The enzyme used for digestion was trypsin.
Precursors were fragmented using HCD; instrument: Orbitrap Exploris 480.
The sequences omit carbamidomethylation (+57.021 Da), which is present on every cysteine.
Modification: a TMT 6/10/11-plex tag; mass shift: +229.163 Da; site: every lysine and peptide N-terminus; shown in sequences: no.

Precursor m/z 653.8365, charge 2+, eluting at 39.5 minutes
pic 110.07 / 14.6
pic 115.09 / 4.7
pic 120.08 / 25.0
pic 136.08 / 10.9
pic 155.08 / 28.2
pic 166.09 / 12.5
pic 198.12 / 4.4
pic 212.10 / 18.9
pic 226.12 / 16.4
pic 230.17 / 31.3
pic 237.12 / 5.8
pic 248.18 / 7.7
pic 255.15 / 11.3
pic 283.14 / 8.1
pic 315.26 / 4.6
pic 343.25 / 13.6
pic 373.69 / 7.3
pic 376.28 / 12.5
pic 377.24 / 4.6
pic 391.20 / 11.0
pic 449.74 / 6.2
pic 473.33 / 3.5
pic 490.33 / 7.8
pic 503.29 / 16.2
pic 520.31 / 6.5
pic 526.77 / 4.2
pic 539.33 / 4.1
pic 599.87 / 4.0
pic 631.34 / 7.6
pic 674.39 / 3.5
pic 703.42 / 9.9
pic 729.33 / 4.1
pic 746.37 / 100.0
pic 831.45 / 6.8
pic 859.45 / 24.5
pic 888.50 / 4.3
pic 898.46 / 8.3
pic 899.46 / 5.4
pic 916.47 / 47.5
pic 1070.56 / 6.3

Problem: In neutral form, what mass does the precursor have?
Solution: 1305.658 Da, from (m/z − 1.00728) × 2.

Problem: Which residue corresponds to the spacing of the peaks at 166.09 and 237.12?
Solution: Gap: 71.03 | Match: alanine (A) | Residue mass: 71.04

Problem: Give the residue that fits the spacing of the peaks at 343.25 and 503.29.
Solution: Observed difference: 160.04. Matching residue: cysteine (C) with carbamidomethylation. Residue mass: 160.03.

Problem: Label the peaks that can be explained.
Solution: y1 at 166.09, y2 at 237.12, y4 at 391.20, b1 at 343.25, b2 at 503.29, b3 at 631.34, b4 at 746.37, b5 at 859.45, b6 at 916.47, b8 at 1070.56, b4-NH3 at 729.33, b6-H2O at 898.46, b6-NH3 at 899.46, a1 at 315.26, GP internal at 155.08, GPG internal at 212.10, PGA internal at 226.12, GPGA internal at 283.14, imm F at 120.08, whole tag at 230.17

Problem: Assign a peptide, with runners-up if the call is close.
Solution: LCQDLGPGAF
Probability correct: 0.99
Other candidates: none